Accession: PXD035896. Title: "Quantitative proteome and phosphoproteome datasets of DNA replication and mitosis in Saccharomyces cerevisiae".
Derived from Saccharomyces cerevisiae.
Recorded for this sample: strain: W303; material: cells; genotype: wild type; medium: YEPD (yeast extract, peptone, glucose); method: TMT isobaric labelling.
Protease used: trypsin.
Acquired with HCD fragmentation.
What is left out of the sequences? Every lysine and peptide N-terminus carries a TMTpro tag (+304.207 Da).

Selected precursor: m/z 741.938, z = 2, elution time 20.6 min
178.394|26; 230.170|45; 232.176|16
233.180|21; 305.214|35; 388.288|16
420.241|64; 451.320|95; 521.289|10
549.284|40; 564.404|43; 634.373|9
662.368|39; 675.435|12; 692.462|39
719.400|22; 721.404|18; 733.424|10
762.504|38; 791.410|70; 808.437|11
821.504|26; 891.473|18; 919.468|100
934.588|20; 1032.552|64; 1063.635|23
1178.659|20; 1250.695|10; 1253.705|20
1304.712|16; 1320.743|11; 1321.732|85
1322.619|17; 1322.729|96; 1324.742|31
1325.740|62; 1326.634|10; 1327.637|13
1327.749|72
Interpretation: DELEQIK, probability 70%; or DEIEQLK, probability 25%
I/L variants: identical fragment masses.
Neutral mass: 1481.861 Da
Explained peaks for the leading candidate: [(919.47, "b5"), (451.32, "y1"), (791.41, "b4"), (1032.55, "b6"), (420.24, "b1"), (564.40, "y2"), (549.28, "b2"), (662.37, "b3"), (692.46, "y3"), (305.21, "cleaved tag"), (821.50, "y4"), (1063.64, "y6"), (934.59, "y5"), (891.47, "a5"), (675.44, "y3-NH3"), (733.42, "prec-NH3^2"), (521.29, "a2"), (634.37, "a3")]